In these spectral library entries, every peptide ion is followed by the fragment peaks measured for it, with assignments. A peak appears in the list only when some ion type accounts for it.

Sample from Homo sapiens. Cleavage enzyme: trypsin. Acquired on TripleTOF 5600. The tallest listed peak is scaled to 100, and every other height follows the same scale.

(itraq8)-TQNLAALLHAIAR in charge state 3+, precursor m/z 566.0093
110.072 43 immonium H
175.118 32 y1
305.209 25 tag ion
359.232 12 y3
430.274 40 y4
534.323 25 b2
648.352 100 b3
680.428 42 y6
761.436 9 b4
935.570 13 y9
Confidence: 99%

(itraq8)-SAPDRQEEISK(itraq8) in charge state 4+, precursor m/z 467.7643
305.211 48 tag ion
392.242 40 b1
445.274 23 b2-H2O
451.318 100 y1
463.285 19 b2
538.349 89 y2
609.307 65 b8++
Confidence: 99%

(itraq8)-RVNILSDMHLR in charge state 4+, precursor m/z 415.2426
104.055 15 immonium M
110.072 100 immonium H
158.093 23 y1-NH3
175.120 70 y1
288.205 87 y2
329.203 11 b3-NH3++
394.255 34 b4++
408.243 19 y3-NH3
425.265 44 y3
461.316 12 b1
485.311 17 b6-H2O++
542.824 11 b7-H2O++
556.305 49 y4
657.404 35 b3-NH3
671.340 9 y5
674.421 98 b3
900.592 23 b5
1102.650 52 b7
Confidence: 99%

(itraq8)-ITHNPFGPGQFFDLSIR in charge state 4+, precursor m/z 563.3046
110.073 32 immonium H
155.081 14 internal GP
158.091 15 y1-NH3
175.120 46 y1
201.124 18 internal LS
305.210 22 tag ion
375.234 24 y3
418.294 45 b1
488.315 73 y4
501.339 19 b2-H2O
519.343 21 b2
536.290 16 b7++
603.351 100 y5
656.393 15 b3
750.411 44 y6
770.448 42 b4
867.503 24 b5
897.475 34 y7
Confidence: 99%

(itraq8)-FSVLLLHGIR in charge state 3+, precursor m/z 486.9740
110.072 55 immonium H
175.120 48 y1
195.090 23 internal HG
251.153 15 internal LH
305.212 22 tag ion
308.172 23 internal LHG
328.199 14 y3-NH3
345.226 68 y3
421.257 17 internal LLHG
452.279 52 b1
465.262 16 y4-NH3
482.285 100 y4
539.311 64 b2
595.371 66 y5
620.375 26 b3-H2O
638.383 71 b3
708.455 54 y6
751.468 45 b4
821.544 36 y7
Confidence: 99%